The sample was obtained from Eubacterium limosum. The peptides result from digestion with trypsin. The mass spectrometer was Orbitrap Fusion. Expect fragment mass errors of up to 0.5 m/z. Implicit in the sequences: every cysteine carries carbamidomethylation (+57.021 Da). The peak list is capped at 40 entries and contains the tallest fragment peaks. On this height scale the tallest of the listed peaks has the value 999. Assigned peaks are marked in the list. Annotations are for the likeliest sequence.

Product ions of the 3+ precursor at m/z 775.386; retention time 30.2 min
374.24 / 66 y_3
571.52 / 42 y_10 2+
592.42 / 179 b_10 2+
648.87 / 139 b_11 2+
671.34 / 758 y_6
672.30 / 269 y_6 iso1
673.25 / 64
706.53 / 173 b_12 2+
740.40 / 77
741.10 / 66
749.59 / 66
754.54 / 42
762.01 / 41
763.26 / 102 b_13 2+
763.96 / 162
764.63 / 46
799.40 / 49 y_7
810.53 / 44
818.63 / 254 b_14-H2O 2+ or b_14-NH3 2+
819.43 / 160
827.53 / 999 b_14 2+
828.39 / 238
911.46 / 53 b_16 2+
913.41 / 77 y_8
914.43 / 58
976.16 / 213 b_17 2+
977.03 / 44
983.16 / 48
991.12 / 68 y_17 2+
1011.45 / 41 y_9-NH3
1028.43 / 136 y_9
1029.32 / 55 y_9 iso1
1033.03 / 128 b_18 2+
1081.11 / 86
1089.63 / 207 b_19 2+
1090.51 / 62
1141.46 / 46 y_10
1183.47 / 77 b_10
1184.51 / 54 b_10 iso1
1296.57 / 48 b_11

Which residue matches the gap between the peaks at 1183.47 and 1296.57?
Spacing 113.10 -> leucine or isoleucine (L/I), residue mass 113.08.

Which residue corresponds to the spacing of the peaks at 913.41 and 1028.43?
Gap: 115.02 | Match: aspartate (D) | Residue mass: 115.03

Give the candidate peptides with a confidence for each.
TEIPHESFEIIDNQPAENLK
Match probability: 99%